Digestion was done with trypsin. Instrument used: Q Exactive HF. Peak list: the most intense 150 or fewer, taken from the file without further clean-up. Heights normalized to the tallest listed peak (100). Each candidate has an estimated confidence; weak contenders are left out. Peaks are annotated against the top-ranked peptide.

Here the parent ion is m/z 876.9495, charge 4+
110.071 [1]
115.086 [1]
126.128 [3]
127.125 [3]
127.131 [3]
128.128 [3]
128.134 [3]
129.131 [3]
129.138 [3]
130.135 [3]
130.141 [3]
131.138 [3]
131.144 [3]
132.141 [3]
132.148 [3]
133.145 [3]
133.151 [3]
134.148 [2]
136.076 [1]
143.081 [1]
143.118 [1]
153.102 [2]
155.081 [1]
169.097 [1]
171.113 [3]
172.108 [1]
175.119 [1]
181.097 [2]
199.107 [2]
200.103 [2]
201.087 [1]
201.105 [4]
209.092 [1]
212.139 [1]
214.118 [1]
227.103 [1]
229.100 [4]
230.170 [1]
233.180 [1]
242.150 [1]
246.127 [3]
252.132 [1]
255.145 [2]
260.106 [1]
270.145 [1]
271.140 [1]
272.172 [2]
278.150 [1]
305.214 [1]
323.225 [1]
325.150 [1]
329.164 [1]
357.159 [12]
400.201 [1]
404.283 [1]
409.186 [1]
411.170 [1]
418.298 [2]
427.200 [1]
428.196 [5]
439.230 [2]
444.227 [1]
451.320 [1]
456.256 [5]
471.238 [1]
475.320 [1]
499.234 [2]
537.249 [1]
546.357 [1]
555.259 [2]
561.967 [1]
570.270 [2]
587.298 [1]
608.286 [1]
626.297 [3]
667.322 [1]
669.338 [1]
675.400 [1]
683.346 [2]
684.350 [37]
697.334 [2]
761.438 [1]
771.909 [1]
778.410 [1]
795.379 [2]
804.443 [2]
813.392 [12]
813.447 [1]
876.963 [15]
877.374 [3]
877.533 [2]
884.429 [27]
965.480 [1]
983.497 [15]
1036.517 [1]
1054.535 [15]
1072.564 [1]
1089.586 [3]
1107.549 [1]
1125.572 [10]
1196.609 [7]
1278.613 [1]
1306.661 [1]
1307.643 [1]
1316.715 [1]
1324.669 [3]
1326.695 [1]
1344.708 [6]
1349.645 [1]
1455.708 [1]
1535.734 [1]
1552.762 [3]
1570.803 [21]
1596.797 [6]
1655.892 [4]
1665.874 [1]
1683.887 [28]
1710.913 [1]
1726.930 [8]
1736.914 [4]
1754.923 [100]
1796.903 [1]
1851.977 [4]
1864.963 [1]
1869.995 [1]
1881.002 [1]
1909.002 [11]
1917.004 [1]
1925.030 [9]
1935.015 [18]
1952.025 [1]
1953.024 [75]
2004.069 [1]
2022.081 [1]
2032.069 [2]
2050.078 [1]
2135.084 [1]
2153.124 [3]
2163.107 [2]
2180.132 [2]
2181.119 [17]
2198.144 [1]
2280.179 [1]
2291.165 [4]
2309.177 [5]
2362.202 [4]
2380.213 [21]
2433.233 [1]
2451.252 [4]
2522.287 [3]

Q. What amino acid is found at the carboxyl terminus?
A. The residue is arginine (R).

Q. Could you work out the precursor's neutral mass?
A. 3503.769 Da = 4 × (m/z − 1.00728).

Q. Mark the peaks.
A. 175.119 y1 +R, 272.172 y2 +P, 456.256 y4 +PS, 587.298 y5 +M, 684.350 y6 +P, 813.392 y7 +E, 884.429 y8 +A, 983.497 y9 +V, 1054.535 y10 +A, 1125.572 y11 +A, 1196.609 y12 +A, 1324.669 y13 +Q, 1455.708 y14 +M, 1552.762 y15 +P, 418.298 b1 +[+304.2071]-L, 475.320 b2 +G, 546.357 b3 +A, 675.400 b4 +E, 804.443 b5 +E, 1089.586 b7 +ER, 1344.708 b10 +PGT, 1570.803 b12 +PE, 1683.887 b13 +L, 1754.923 b14 +A, 1851.977 b15 +P, 1953.024 b16 +T, 2050.078 b17 +P, 2181.119 b18 +M, 2309.177 b19 +Q, 2380.213 b20 +A, 2451.252 b21 +A, 2522.287 b22 +A, 255.145 y2-NH3, 439.230 y4-NH3, 570.270 y5-NH3, 667.322 y6-NH3, 795.379 y7-H2O, 965.480 y9-H2O, 1036.517 y10-H2O, 1306.661 y13-H2O, 1307.643 y13-NH3, 1535.734 y15-NH3, 1072.564 b7-NH3, 1326.695 b10-H2O, 1665.874 b13-H2O, 1736.914 b14-H2O, 2032.069 b17-H2O, 2163.107 b18-H2O, 2291.165 b19-H2O, 2362.202 b20-H2O, 2433.233 b21-H2O, 1316.715 a10, 1655.892 a13, 1726.930 a14, 1925.030 a16, 2022.081 a17, 2153.124 a18, 115.086 int AA-CO, 143.081 int AA, 143.118 int AV-CO, 155.081 int PG, 169.097 int AP, 171.113 int AV, 172.108 int QA-CO, 181.097 int TP-H2O, 199.107 int TP, 200.103 int QA, 201.087 int AE, 201.105 int PM-CO, 209.092 int PE-H2O, 214.118 int AAA, 227.103 int PE, 229.100 int PM, 242.150 int AAV, 252.132 int APT-H2O, 260.106 int MQ, 270.145 int APT, 271.140 int QAA, 357.159 int PMQ, 427.200 int PTPM, 428.196 int PMQA, 499.234 int PMQAA, 555.259 int PTPMQ, 626.297 int PTPMQA, 305.214 intact tag, 126.128 tag reporter, 127.125 tag reporter, 127.131 tag reporter, 128.128 tag reporter, 128.134 tag reporter, 129.131 tag reporter, 129.138 tag reporter, 130.135 tag reporter, 130.141 tag reporter, 131.138 tag reporter, 131.144 tag reporter, 132.141 tag reporter, 132.148 tag reporter, 133.145 tag reporter, 133.151 tag reporter, 134.148 tag reporter

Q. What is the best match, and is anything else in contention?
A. [+304.2071]-LGAEEERPGTPELAPTPMQAAAVAEPMPSPR, probability 99%

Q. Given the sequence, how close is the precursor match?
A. The calculated value is m/z 876.9501, and the resulting error is -0.7 ppm.

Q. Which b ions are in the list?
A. b1, b2, b3, b4, b5, b7, b10, b12, b13, b14, b15, b16, b17, b18, b19, b20, b21 and b22.

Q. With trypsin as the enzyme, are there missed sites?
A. Zero missed sites.